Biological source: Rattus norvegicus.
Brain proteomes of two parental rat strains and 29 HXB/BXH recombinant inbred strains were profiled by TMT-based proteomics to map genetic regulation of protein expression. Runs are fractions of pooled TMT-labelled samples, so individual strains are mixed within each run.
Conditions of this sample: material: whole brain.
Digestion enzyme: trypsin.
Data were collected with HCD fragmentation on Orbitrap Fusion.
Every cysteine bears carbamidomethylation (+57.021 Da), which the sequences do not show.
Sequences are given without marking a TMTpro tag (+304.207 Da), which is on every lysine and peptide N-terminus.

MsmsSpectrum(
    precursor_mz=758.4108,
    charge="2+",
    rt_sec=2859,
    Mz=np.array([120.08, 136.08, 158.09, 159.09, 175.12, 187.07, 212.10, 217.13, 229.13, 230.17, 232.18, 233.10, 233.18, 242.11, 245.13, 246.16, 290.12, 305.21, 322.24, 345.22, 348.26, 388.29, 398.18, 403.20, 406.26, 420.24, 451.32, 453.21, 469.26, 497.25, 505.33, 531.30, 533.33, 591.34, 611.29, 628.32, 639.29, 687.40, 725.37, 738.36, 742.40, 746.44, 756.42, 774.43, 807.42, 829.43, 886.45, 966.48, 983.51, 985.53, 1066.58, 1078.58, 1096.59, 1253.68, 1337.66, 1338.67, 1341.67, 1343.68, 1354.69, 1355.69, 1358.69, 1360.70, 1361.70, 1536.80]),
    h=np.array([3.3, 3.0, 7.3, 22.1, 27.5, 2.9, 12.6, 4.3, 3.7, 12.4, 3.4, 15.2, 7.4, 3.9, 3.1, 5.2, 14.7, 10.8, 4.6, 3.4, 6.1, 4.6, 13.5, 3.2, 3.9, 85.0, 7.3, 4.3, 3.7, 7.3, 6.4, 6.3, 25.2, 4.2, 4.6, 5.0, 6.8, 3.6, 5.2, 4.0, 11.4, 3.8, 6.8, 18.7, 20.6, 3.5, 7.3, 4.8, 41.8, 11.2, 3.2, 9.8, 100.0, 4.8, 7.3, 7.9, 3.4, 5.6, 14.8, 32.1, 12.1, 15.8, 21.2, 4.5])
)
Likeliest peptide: DLPGSPNWVAR
Estimated probability: 90%
Competing matches: -
Theoretical neutral mass: 1514.8166 Da
Error: -6.3 ppm
Explained intensity: 64%
Backbone bonds with an ion: 9 of 10
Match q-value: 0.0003
Organism: Rattus norvegicus
Order not fixed by the main ion series: P6-N7
Ion assignments: y1 (175.12); y2 (246.16); y3 (345.22); y4 (531.30); y6 (742.40); y7 (829.43); y8 (886.45); y9 (983.51); y10 (1096.59); b1 (420.24); b2 (533.33); b4 (687.40); b5 (774.43); b7 (985.53); y1-NH3 (158.09); y2-NH3 (229.13); y5-NH3 (628.32); y6-NH3 (725.37); y9-NH3 (966.48); y10-H2O (1078.58); b5-H2O (756.42); a2 (505.33); a5 (746.44); internal-PN (212.10); internal-PGS (242.11); internal-PNW (398.18); internal-PGSPN (453.21); internal-PNWV (497.25); internal-PGSPNW (639.29); imm(W) (159.09); cleaved tag (305.21)